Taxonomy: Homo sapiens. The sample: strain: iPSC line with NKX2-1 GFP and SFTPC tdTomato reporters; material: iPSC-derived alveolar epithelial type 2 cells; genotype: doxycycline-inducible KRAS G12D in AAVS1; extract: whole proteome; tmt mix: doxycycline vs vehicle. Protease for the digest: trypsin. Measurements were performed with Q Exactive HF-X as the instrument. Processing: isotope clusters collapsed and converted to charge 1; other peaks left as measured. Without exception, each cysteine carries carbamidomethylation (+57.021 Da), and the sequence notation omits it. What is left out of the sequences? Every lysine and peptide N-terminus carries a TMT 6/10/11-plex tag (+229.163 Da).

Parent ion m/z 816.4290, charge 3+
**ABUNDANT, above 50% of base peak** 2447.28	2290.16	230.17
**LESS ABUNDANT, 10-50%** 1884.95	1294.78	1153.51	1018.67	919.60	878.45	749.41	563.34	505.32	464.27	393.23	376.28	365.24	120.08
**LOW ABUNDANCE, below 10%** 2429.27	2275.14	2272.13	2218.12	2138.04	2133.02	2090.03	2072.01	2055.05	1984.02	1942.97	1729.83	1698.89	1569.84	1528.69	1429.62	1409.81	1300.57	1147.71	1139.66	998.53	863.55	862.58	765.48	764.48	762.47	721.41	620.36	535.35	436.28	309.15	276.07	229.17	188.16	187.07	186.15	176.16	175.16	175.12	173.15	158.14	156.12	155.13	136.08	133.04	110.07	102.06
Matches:
1. YAVGEECDFEVGKEK: very high
Modifications: only the fixed ones | Molecular formula: C100[13C]12H174N21[15N]3O34S | Calculated mass: 2446.2659 Da | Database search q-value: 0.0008 | Measured neutral mass: 2446.265 Da
Matched peaks:
| m/z | ion |
|---|---|
| 102.06 | Imm-E |
| 120.08 | Imm-F |
| 133.04 | Imm-C(cam) |
| 136.08 | Imm-Y |
| 187.07 | int. GE |
| 230.17 | tag ion |
| 276.07 | int. CD |
| 365.24 | a1 |
| 376.28 | y1 |
| 393.23 | b1 |
| 436.28 | a2 |
| 464.27 | b2 |
| 505.32 | y2 |
| 535.35 | a3 |
| 563.34 | b3 |
| 620.36 | b4 |
| 721.41 | a5 |
| 749.41 | b5 |
| 862.58 | y3 |
| 878.45 | b6 |
| 919.60 | y4 |
| 1018.67 | y5 |
| 1147.71 | y6 |
| 1153.51 | b8 |
| 1294.78 | y7 |
| 1300.57 | b9 |
| 1409.81 | y8 |
| 1429.62 | b10 |
| 1528.69 | b11 |
| 1569.84 | y9 |
| 1698.89 | y10 |
| 1884.95 | y12 |
| 1942.97 | b13 |
| 1984.02 | y13 |
| 2055.05 | y14 |
| 2072.01 | b14 |
| 2447.28 | precursor |